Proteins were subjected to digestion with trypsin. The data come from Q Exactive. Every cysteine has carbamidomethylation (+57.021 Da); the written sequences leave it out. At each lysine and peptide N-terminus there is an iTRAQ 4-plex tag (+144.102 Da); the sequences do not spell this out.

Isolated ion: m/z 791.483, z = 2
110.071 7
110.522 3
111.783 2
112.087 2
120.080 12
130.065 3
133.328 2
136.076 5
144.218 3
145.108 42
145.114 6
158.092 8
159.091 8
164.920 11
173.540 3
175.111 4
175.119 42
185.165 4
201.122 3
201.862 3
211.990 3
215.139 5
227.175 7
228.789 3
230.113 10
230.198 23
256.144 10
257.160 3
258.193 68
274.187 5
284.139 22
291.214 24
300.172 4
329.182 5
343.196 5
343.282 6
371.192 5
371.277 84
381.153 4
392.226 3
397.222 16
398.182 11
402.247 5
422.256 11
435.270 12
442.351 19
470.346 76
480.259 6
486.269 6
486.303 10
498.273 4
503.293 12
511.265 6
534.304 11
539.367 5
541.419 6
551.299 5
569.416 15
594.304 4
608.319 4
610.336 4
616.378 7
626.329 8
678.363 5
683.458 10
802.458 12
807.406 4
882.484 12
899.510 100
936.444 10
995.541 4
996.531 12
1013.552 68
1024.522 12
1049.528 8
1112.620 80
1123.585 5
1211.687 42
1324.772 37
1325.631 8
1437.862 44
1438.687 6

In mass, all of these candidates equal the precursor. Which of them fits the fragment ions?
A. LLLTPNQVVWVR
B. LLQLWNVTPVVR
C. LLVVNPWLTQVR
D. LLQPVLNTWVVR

C
How many b and y ions match? 6 for A, 6 for B, 16 for C and 6 for D.

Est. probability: 0.99
Marked peaks: 175.119 -> y1+, 274.187 -> y2+, 402.247 -> y3+, 503.293 -> y4+, 616.378 -> y5+, 802.458 -> y6+, 899.510 -> y7+, 1013.552 -> y8+, 1112.620 -> y9+, 1211.687 -> y10+, 1324.772 -> y11+, 258.193 -> b1+, 371.277 -> b2+, 470.346 -> b3+, 569.416 -> b4+, 683.458 -> b5+, 158.092 -> y1-NH3+, 257.160 -> y2-NH3+, 486.269 -> y4-NH3+, 882.484 -> y7-NH3+, 995.541 -> y8-H2O+, 996.531 -> y8-NH3+, 498.273 -> y8-H2O++, 230.198 -> a1+, 343.282 -> a2+, 442.351 -> a3+, 541.419 -> a4+, 215.139 -> int LT, 230.113 -> int TQ, 256.144 -> int PW-CO, 284.139 -> int PW, 300.172 -> int WL, 329.182 -> int TQV, 343.196 -> int LTQ, 397.222 -> int PWL, 398.182 -> int NPW, 511.265 -> int NPWL, 626.329 -> int PWLTQ, 112.087 -> imm(R-NH3), 159.091 -> imm(W), 145.108 -> cleaved tag